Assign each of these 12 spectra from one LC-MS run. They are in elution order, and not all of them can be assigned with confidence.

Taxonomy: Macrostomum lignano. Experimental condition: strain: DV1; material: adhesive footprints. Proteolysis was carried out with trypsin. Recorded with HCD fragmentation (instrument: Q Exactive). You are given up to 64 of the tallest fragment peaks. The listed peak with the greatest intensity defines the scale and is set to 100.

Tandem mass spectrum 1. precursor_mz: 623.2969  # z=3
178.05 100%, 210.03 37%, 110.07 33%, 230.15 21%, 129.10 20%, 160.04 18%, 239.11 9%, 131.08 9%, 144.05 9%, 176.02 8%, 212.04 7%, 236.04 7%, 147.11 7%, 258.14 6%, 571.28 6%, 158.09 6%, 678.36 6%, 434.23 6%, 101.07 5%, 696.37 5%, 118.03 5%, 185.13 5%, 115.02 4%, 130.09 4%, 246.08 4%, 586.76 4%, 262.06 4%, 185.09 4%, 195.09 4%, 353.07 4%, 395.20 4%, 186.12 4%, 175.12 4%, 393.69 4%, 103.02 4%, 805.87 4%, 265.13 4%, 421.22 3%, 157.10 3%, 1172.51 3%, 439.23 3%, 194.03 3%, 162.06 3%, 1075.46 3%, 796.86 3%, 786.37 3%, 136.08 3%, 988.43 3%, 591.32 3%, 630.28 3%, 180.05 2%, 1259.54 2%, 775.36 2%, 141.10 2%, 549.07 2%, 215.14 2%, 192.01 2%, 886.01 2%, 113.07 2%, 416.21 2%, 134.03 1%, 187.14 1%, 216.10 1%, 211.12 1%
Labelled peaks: {"147.11": "y1", "434.23": "y4", "571.28": "y5", "786.37": "y7", "393.69": "y7^2", "988.43": "y9", "1075.46": "y10", "1172.51": "y11", "586.76": "y11^2", "1259.54": "y12", "630.28": "y12^2", "805.87": "y15^2", "258.14": "b2", "395.20": "b3", "696.37": "b6", "796.86": "b15^2", "129.10": "y1-18", "130.09": "y1-17", "416.21": "y4-18", "591.32": "b5-18", "678.36": "b6-18", "131.08": "a1", "230.15": "a2", "439.23": "internal HTLS", "101.07": "imm. Q", "110.07": "imm. H"}
Peptide call: (cam)-TVHTLSPSSDSQHGTEK - 0.50 or TVH(cam)TLSPSSDSQHGTEK - 0.15

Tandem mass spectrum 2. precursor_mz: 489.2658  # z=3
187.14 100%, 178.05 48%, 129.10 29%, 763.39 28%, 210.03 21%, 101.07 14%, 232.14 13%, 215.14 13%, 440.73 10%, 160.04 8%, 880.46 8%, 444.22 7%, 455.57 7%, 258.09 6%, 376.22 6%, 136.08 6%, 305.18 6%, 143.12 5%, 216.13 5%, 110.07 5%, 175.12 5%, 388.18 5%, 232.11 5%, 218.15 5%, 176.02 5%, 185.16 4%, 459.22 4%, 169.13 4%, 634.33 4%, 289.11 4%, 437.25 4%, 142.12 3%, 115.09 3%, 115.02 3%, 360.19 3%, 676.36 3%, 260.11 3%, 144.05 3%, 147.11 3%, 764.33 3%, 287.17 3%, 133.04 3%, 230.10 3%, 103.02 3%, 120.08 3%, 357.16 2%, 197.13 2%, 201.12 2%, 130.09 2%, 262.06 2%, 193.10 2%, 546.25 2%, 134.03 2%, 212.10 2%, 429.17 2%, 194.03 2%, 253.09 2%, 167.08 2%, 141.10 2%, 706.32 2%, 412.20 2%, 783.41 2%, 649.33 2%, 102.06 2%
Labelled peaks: {"175.12": "y1", "232.14": "y2", "444.22": "y4", "783.41": "y7", "880.46": "y8", "440.73": "y8^2", "634.33": "y11^2", "455.57": "y12^3", "197.13": "b2", "357.16": "b3", "169.13": "a2", "133.04": "imm. C(cam)"}
Peptide call: VPC(cam)VKPPNKPDGR at M+2 - 0.85
Modifications: carbamidomethylation on C3; Calculated mass: 1462.7715 Da; Order not fixed by the main ion series: V4-K5, P7-K9, P10-D11

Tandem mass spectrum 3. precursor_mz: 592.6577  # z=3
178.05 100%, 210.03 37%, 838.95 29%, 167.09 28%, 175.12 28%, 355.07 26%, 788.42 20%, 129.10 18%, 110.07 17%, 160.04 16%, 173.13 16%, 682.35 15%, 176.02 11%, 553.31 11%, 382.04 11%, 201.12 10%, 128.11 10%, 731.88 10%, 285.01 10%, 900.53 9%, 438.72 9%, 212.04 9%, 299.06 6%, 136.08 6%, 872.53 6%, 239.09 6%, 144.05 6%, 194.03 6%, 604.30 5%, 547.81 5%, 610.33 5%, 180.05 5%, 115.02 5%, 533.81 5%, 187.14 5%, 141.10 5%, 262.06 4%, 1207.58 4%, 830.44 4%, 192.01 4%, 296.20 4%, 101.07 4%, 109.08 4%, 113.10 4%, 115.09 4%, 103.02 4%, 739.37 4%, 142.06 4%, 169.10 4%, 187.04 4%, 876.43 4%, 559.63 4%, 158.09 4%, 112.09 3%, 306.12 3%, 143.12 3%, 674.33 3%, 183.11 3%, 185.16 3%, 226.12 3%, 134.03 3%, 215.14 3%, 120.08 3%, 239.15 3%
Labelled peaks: {"175.12": "y1", "553.31": "y4", "682.35": "y5", "876.43": "y6", "438.72": "y6^2", "1207.58": "y9", "604.30": "y9^2", "731.88": "y11^2", "788.42": "y12^2", "838.95": "y13^2", "559.63": "y13^3", "201.12": "b2", "900.53": "b8", "547.81": "b9^2", "158.09": "y1-17", "830.44": "y13-17^2", "183.11": "b2-18", "296.20": "b3-18", "173.13": "a2", "872.53": "a8", "110.07": "imm. H", "112.09": "imm. R-17", "136.08": "imm. Y"}
Peptide call: VTIVRPYAH(cam)ESYKR - 0.60 or VTIVRPYAHESYK(cam)R - 0.05

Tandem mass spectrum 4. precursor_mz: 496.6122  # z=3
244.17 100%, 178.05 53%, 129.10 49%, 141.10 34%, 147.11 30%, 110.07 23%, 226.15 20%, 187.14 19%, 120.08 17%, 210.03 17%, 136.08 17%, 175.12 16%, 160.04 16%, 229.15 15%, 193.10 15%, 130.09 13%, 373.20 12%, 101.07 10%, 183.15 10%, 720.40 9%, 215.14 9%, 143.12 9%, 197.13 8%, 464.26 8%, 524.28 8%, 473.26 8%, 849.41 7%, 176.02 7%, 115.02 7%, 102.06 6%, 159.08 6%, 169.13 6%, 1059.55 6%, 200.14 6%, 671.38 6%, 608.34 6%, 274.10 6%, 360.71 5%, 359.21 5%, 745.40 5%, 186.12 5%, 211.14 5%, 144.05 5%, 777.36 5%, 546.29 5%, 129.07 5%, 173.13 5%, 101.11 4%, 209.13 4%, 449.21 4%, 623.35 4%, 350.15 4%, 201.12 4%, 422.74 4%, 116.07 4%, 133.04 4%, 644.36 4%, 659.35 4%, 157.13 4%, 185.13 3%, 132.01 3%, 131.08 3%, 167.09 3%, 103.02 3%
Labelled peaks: {"147.11": "y1", "244.17": "y2", "644.36": "y6", "186.12": "b1", "608.34": "b5", "745.40": "b6", "373.20": "b6^2", "422.74": "b7^2", "473.26": "b8^2", "129.10": "y1-18", "130.09": "y1-17", "226.15": "y2-18", "464.26": "b8-18^2", "350.15": "internal PDH", "449.21": "internal PDHV", "659.35": "internal PLPDHV", "101.11": "imm. K", "110.07": "imm. H"}
Peptide call: (cam)-KPLPDHVTIADPK - 0.35 or K(cam)PLPDHVTIADPK - 0.10 or KPLPD(cam)HVTIADPK - 0.10 or KPLPDH(cam)VTIADPK - 0.10

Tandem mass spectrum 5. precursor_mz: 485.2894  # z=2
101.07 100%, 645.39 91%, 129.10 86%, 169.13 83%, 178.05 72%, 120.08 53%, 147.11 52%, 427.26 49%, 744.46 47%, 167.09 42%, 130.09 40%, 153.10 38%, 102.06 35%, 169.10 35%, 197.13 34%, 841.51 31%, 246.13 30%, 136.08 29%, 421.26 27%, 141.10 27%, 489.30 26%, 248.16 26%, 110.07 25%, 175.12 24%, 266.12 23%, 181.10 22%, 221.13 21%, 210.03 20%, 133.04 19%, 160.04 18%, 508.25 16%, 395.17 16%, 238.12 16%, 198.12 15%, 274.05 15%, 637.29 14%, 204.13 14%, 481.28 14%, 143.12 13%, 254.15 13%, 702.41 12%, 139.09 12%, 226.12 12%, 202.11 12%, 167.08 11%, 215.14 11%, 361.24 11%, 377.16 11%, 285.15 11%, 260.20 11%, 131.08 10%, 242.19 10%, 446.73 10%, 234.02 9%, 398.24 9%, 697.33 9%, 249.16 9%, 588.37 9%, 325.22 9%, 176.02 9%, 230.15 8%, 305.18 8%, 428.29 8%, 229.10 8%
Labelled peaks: {"147.11": "y1", "248.16": "y2", "361.24": "y3", "489.30": "y5", "588.37": "y6", "645.39": "y7", "744.46": "y8", "841.51": "y9", "421.26": "y9^2", "226.12": "b2", "481.28": "b5", "129.10": "y1-18", "130.09": "y1-17", "230.15": "y2-18", "101.07": "a1", "198.12": "a2", "254.15": "internal PVG", "285.15": "internal GVGA"}
Peptide call: (cam)-APVGVGALTK - 0.85
Modifications: carbamidomethylation on the N-terminus; Calculated mass: 968.5655 Da; Order not fixed by the main ion series: G6-A7

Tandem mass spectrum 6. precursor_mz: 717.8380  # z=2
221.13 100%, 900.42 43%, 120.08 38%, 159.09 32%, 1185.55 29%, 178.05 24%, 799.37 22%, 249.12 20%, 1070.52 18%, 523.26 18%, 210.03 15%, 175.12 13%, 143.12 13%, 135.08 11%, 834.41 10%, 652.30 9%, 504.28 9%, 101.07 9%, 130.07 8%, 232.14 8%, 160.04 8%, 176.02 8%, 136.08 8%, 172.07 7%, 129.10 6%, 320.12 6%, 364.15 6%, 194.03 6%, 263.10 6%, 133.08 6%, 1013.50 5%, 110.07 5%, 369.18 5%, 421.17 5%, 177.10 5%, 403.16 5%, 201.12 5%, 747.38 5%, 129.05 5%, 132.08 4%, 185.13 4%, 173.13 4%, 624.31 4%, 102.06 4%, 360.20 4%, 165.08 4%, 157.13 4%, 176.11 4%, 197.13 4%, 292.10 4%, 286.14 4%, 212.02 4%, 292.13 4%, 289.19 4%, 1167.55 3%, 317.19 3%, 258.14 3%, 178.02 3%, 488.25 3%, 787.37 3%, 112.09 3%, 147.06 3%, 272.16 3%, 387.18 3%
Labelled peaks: {"175.12": "y1", "232.14": "y2", "360.20": "y3", "523.26": "y4", "652.30": "y5", "799.37": "y6", "900.42": "y7", "1013.50": "y8", "1070.52": "y9", "1185.55": "y10", "249.12": "b2", "364.15": "b3", "421.17": "b4", "403.16": "b4-18", "221.13": "a2", "263.10": "internal FD", "272.16": "internal GLT", "286.14": "internal DGL", "292.13": "internal YQ", "320.12": "internal FDG", "101.07": "imm. Q", "102.06": "imm. E", "112.09": "imm. R-17", "120.08": "imm. F", "136.08": "imm. Y"}
Peptide call: TFDGLTFEYQGR at M+1 - 0.99
Modifications: none; Calculated mass: 1432.6623 Da; Order not fixed by the main ion series: T1-F2

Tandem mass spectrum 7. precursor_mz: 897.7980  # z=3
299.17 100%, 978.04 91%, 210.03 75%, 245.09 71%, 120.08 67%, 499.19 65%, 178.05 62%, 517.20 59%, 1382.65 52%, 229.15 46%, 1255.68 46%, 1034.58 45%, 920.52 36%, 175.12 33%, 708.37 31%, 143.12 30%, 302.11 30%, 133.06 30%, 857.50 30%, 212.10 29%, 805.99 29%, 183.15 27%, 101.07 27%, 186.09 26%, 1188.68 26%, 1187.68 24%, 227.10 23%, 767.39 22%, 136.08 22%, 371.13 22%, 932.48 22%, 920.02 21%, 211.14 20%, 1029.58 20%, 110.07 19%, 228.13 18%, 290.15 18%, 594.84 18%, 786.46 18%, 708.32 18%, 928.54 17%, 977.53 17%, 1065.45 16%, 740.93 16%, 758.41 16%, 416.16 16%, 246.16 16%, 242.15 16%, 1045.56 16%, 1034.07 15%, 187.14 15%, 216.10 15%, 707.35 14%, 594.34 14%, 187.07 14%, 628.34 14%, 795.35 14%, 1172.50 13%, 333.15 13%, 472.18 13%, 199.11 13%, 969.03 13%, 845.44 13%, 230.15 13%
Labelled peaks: {"175.12": "y1", "246.16": "y2", "786.46": "y6", "857.50": "y7", "928.54": "y8", "1029.58": "y9", "1255.68": "y11", "628.34": "y11^2", "187.07": "b2", "707.35": "b8", "1065.45": "b12", "216.10": "a3", "101.07": "imm. Q", "110.07": "imm. H"}
Peptide call: GEGVHGAVN(deam)GEGLAANPETAAWQLLAR at M+2 - 0.55 or GEGVHGAVNGEGLAANPETAAWQLLAR at M+3 - 0.35

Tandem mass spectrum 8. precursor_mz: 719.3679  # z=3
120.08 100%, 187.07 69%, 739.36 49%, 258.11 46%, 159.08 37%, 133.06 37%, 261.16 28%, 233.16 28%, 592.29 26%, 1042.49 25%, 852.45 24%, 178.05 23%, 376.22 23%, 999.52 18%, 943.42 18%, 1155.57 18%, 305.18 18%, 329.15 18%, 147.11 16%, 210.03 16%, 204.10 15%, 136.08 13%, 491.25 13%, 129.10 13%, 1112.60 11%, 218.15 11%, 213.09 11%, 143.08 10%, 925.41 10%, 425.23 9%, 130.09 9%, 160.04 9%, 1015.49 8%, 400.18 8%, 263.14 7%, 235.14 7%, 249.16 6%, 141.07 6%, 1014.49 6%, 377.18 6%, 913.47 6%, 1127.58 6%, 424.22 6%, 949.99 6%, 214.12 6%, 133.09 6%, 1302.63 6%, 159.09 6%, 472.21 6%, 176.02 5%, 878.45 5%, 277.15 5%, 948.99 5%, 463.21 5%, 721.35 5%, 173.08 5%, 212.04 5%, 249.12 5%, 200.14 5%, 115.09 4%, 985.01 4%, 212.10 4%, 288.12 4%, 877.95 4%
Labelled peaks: {"147.11": "y1", "218.15": "y2", "305.18": "y3", "376.22": "y4", "491.25": "y5", "592.29": "y6", "739.36": "y7", "852.45": "y8", "999.52": "y9", "1112.60": "y10", "877.95": "y16^2", "913.47": "y17^2", "948.99": "y18^2", "187.07": "b2", "258.11": "b3", "329.15": "b4", "400.18": "b5", "943.42": "b10", "472.21": "b10^2", "1042.49": "b11", "1155.57": "b12", "1302.63": "b13", "129.10": "y1-18", "130.09": "y1-17", "200.14": "y2-18", "721.35": "y7-18", "925.41": "b10-18", "463.21": "b10-18^2", "159.08": "a2", "1014.49": "a11", "1127.58": "a12", "115.09": "internal AA-28", "143.08": "internal AA", "214.12": "internal AAA", "233.16": "internal LF-28", "249.12": "internal FT", "261.16": "internal LF", "288.12": "internal TDA", "120.08": "imm. F", "878.45": "y16^2 iso1", "1015.49": "a11 iso1"}
Peptide call: DAAAAADRNSVLFLFTDASAK at M+2 - 0.99
Modifications: none; Calculated mass: 2153.0753 Da; Order not fixed by the main ion series: D1-A2, A6-S10

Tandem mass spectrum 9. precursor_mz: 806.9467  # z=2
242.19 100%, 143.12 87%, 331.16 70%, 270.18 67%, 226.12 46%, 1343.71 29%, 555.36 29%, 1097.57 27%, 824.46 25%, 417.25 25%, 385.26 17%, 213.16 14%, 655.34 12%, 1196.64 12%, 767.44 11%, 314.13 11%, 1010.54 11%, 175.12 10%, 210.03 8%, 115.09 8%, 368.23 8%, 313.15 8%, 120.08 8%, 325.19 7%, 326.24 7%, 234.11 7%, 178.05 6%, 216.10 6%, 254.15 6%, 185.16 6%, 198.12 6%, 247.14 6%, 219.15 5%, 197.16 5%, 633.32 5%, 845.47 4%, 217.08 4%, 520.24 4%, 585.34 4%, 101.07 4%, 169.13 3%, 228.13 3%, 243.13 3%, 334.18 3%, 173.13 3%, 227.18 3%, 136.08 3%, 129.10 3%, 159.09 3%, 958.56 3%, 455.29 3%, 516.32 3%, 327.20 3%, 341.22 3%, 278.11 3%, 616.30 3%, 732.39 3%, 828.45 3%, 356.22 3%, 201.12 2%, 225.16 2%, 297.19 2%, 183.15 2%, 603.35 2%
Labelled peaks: {"175.12": "y1", "385.26": "y3", "555.36": "y5", "767.44": "y7", "824.46": "y8", "1010.54": "y9", "1097.57": "y10", "1196.64": "y11", "1343.71": "y12", "270.18": "b2", "417.25": "b3", "516.32": "b4", "603.35": "b5", "368.23": "y3-17", "585.34": "b5-18", "143.12": "a1", "242.19": "a2", "219.15": "internal VF-28", "247.14": "internal VF", "334.18": "internal FVS", "120.08": "imm. F", "159.09": "imm. W"}
Peptide call: (cam)-LVFVSWGPDGIPIR - 0.65

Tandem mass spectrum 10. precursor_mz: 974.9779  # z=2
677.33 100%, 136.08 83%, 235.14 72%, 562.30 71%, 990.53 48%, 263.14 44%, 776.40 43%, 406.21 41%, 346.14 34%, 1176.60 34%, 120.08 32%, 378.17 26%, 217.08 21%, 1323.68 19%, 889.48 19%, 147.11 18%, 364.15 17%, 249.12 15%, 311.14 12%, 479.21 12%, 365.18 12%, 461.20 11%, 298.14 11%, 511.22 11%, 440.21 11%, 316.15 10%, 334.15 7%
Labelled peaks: {"147.11": "y1", "406.21": "y3", "562.30": "y5", "677.33": "y6", "776.40": "y7", "889.48": "y8", "990.53": "y9", "1176.60": "y10", "1323.68": "y11", "263.14": "b2", "378.17": "b3", "479.21": "b4", "461.20": "b4-18", "235.14": "a2", "217.08": "internal DT", "249.12": "internal TF", "298.14": "internal VDT-18", "316.15": "internal VDT", "334.15": "internal FW", "346.14": "internal DTF-18", "364.15": "internal DTF", "511.22": "internal DTFF", "120.08": "imm. F", "136.08": "imm. Y"}
Peptide call: YVDTFFWTLVN(deam)GVC(cam)VK - 0.99
Modifications: deamidation on N11 and carbamidomethylation on C14; Calculated mass: 1947.9441 Da; Organism: Macrostomum lignano; Order not fixed by the main ion series: Y1-V2, G12-V13, C14-V15

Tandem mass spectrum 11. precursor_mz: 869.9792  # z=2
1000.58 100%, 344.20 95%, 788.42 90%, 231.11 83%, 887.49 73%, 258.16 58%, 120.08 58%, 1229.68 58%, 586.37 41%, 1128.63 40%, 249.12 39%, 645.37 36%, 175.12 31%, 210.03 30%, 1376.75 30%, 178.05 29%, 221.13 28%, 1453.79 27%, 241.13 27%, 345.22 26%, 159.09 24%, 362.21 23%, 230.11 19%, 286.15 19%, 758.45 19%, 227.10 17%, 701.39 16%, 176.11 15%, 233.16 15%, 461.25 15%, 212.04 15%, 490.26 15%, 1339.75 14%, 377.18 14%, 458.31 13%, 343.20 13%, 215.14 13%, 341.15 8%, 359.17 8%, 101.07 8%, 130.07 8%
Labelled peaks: {"175.12": "y1", "345.22": "y3", "458.31": "y4", "586.37": "y5", "701.39": "y6", "788.42": "y7", "887.49": "y8", "1000.58": "y9", "1128.63": "y10", "1229.68": "y11", "1376.75": "y12", "249.12": "b2", "362.21": "b3", "231.11": "b2-18", "344.20": "b3-18", "221.13": "a2", "215.14": "internal TL", "230.11": "internal TQ", "343.20": "internal TQL", "359.17": "internal FTQ-18", "377.18": "internal FTQ", "490.26": "internal LFTQ", "101.07": "imm. Q", "120.08": "imm. F"}
Peptide call: FTLFTQLVSDQLGLR at M+1 - 0.99
Modifications: none; Calculated mass: 1736.9461 Da; Order not fixed by the main ion series: F1-T2, G13-L14

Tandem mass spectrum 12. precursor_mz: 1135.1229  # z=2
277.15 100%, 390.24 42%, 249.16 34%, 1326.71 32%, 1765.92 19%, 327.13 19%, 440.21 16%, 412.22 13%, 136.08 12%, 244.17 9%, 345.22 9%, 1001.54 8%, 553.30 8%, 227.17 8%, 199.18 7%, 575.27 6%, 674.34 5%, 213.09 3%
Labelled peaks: {"244.17": "y2", "345.22": "y3", "575.27": "y5", "674.34": "y6", "1001.54": "y9", "1326.71": "y12", "1765.92": "y16", "277.15": "b2", "390.24": "b3", "249.16": "a2", "199.18": "internal II-28", "213.09": "internal PD", "227.17": "internal II", "327.13": "internal PDN", "440.21": "internal LPDN", "136.08": "imm. Y"}
Peptide call: YIILPDNLPLDTLLVDDTPK at M+1 - 0.90
Modifications: none; Calculated mass: 2267.2301 Da; Order not fixed by the main ion series: Y1-I2, P5-L8, P9-D11, T12-L14, P19-K20